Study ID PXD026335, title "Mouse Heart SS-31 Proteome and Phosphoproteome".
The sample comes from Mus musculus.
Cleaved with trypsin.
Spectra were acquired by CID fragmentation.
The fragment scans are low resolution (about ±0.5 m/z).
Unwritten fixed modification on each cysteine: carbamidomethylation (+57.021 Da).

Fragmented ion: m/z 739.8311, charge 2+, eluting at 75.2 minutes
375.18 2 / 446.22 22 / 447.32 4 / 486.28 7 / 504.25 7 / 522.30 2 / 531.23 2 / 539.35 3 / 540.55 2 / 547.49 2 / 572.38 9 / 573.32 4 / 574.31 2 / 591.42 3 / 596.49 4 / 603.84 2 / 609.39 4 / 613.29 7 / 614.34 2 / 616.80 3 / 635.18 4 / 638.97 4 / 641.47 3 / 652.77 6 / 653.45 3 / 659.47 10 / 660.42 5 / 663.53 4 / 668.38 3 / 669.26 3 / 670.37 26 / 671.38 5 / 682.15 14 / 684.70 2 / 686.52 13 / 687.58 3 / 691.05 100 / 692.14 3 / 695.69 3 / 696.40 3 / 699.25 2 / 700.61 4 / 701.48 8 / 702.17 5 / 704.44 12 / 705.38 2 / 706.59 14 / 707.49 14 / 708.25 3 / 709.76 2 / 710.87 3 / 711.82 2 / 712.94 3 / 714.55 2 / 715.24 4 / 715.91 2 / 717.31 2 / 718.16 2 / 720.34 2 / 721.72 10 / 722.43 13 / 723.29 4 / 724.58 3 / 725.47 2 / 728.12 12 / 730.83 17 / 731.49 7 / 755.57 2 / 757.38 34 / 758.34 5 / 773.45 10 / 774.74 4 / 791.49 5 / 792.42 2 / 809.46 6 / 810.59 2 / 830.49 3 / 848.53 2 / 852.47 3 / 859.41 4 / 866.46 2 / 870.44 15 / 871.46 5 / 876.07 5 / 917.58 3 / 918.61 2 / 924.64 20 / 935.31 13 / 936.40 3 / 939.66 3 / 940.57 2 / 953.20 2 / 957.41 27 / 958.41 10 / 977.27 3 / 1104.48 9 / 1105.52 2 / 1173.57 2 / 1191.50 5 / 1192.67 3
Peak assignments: 446.22 is y4, 613.29 is y5 +S(+79.97), 670.37 is y6 +G, 757.38 is y7 +S, 870.44 is y8 +L, 957.41 is y9 +S, 1104.48 is y10 +F, 1191.50 is y11 +S, 375.18 is b4, 522.30 is b5 +F, 609.39 is b6 +S, 722.43 is b7 +L, 809.46 is b8 +S, 866.46 is b9 +G, 572.38 is y6-H3PO4, 659.47 is y7-H3PO4, 852.47 is y8-H2O, 859.41 is y9-H3PO4, 1173.57 is y11-H2O, 591.42 is b6-H2O, 704.44 is b7-H2O, 791.49 is b8-H2O, 848.53 is b9-H2O, 691.05 is precursor-H3PO4++, 730.83 is precursor-H2O++, 447.32 is y4 13C, 573.32 is y6-H3PO4 13C, 614.34 is y5 13C, 660.42 is y7-H3PO4 13C, 671.38 is y6 13C, 705.38 is b7-H2O 13C, 723.29 is b7 13C, 758.34 is y7 13C, 792.42 is b8-H2O 13C, 810.59 is b8 13C, 871.46 is y8 13C, 958.41 is y9 13C, 1105.52 is y10 13C, 1192.67 is y11 13C
Candidates, best first:
#1 SSLSFSLSGS(+79.97)PSSR, medium, 70%
#2 SSLSFSLSGSPS(+79.97)SR, very low, 15%
#3 SSLSFSLSGSPSS(+79.97)R, very low, 15%
Positional isomers that this scan does not fully resolve.
Precursor neutral mass: 1477.648 Da